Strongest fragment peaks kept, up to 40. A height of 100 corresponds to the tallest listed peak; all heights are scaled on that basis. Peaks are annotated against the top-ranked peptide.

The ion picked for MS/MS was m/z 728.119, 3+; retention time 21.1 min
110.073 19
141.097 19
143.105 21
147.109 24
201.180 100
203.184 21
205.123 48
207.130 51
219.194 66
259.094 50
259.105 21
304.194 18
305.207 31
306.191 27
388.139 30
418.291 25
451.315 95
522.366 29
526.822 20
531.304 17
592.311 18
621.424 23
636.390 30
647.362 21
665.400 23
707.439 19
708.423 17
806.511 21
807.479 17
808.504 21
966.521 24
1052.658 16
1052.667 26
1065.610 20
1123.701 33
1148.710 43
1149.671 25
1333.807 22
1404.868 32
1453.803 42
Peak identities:
* 451.32 = y(1)
* 1052.66 = b(4)
* 526.82 = b(4) 2+
* 1123.70 = b(5)
* 1333.81 = b(7)
* 1404.87 = b(8)
Match: [iTRAQ8plex]-K[iTRAQ8plex]LSDAPLAIVDK[iTRAQ8plex], 0.90
Chemical formula: C78[13C]21H172N23[15N]3O27 | Cleavages seen: 5 of 11 | Neutral mass: 2181.335 Da

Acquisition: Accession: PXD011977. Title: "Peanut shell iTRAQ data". The sample analysed here came from Arachis hypogaea. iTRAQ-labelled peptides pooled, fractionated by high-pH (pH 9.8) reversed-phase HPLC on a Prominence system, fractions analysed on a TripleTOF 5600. Digestion protease: trypsin. Measurements were performed with TripleTOF 5600 as the instrument.